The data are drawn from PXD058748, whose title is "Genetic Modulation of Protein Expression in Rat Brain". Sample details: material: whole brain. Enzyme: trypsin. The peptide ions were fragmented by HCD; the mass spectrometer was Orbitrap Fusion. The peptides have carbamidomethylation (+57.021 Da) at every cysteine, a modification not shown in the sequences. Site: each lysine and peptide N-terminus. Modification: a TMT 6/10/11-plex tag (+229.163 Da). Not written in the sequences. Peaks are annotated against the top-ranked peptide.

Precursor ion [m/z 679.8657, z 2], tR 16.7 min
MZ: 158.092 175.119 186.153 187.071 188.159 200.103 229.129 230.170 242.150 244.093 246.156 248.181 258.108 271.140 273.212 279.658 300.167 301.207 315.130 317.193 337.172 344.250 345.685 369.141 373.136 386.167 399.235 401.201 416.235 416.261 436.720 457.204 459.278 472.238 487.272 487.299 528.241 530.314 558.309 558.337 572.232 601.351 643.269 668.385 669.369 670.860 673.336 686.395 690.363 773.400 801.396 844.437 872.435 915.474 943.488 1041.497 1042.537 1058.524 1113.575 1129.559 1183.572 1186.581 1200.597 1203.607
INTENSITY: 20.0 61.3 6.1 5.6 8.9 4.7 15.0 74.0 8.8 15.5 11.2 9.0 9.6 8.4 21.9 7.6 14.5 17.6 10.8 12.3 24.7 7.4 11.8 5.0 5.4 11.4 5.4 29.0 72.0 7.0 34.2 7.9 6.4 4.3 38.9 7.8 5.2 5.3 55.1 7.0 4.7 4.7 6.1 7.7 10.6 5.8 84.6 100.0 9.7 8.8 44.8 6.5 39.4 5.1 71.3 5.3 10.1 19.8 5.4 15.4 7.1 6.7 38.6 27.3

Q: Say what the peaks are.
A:
158.092 y1-NH3+
175.119 y1+
187.071 DA internal
200.103 QA internal
229.129 y2-NH3+
230.170 intact tag
242.150 AAV internal
244.093 DQ internal
246.156 y2+
258.108 DAA internal
271.140 QAA internal
273.212 a1+
300.167 y3-NH3+
301.207 b1+
315.130 ADQ internal
317.193 y3+
373.136 DAAD internal
386.167 AADQ internal
399.235 y4-NH3+
416.235 b2+
416.261 y4+
459.278 a3+
487.272 b3+
487.299 y5+
530.314 a4+
558.309 b4+
558.337 y6+
669.369 y7-NH3+
670.860 p-H2O++
673.336 b5+
686.395 y7+
773.400 a6+
801.396 b6+
844.437 a7+
872.435 b7+
943.488 y10+
1041.497 y11-NH3+
1042.537 b9+
1058.524 y11+
1113.575 b10+

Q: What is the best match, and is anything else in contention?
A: ADAADQAAVAAR - firm, 99%

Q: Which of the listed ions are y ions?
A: y1, y2, y3, y4, y5, y6, y7, y10 and y11.